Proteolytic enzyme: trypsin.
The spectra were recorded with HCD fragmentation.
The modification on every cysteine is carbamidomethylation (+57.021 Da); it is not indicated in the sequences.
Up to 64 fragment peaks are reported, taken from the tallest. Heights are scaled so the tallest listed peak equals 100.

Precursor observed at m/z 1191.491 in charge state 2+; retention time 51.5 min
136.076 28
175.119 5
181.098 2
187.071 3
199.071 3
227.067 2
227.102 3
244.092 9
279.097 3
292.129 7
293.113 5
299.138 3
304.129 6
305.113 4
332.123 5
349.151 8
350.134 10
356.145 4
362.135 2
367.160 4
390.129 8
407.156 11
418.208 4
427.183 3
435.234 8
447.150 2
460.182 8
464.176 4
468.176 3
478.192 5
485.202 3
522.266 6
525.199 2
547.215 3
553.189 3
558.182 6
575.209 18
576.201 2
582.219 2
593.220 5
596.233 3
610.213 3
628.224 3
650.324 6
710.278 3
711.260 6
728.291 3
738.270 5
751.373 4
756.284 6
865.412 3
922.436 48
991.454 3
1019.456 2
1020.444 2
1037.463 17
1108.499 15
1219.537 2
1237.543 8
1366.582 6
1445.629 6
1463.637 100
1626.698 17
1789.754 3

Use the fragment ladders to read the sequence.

A neutral mass of 2380.967 Da follows from the precursor at m/z 1191.491 with charge 2+.

The y-ion series, read from the C-terminus, with a start of 19.018 (water plus a proton):
y1 175.119: +156.101 = R
y3 435.234: +260.115 = a gap (could be L/I + M(+15.99), or P + Y, in either order)
y4 522.266: +87.032 = S
y? 650.324: +128.058 = a gap (could be Q, or A + G, in either order)
y? 751.373: +101.049 = T
y? 865.412: +114.039 = N
y? 922.436: +57.024 = G
y? 1037.463: +115.027 = tentatively D
y? 1108.499: +71.036 = A
y? 1237.543: +129.044 = E
y? 1366.582: +129.039 = E
y? 1463.637: +97.055 = P
y? 1626.698: +163.061 = Y
y? 1789.754: +163.056 = Y
From the final y ion to the full peptide (MH+): 592.22 = an unassigned stretch

Start at 1.007 (a proton) and follow the b series from the N-terminus:
b? 187.071: +186.064 = a gap (could be W, or A + D, or E + G, in either order)
b? 350.134: +163.063 = Y
b? 478.192: +128.058 = Q
b? 593.220: +115.028 = D
b? 756.284: +163.064 = Y

Putting the steps together: <gap 186.064>YQDYYPEEA<gap 115.027>GNT<gap 128.058>S<gap 260.115>R. This is not a full sequence.

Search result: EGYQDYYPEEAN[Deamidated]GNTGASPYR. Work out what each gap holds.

Gap 186.064 -> EG (186.064)
Gap 115.027 -> N[Deamidated] (115.027)
Gap 128.058 -> GA (128.059)
Gap 260.115 -> PY (260.116)
Peptide mass: 2380.972 Da (calculated).

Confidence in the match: almost certain, 99%
Assigned peaks:
m/z 175.119: y1
m/z 435.234: y3
m/z 522.266: y4
m/z 650.324: y6
m/z 751.373: y7
m/z 865.412: y8
m/z 922.436: y9
m/z 1037.463: y10
m/z 1108.499: y11
m/z 1237.543: y12
m/z 1366.582: y13
m/z 1463.637: y14
m/z 1626.698: y15
m/z 1789.754: y16
m/z 187.071: b2
m/z 350.134: b3
m/z 478.192: b4
m/z 593.220: b5
m/z 756.284: b6
m/z 418.208: y3-NH3
m/z 1019.456: y10-H2O
m/z 1020.444: y10-NH3
m/z 1219.537: y12-H2O
m/z 1445.629: y14-H2O
m/z 332.123: b3-H2O
m/z 460.182: b4-H2O
m/z 575.209: b5-H2O
m/z 738.270: b6-H2O
m/z 728.291: a6
m/z 227.102: internal PE
m/z 244.092: internal QD
m/z 279.097: internal DY
m/z 292.129: internal YQ
m/z 349.151: internal GYQ
m/z 356.145: internal PEE
m/z 407.156: internal YQD
m/z 427.183: internal PEEA
m/z 464.176: internal GYQD
m/z 136.076: imm. Y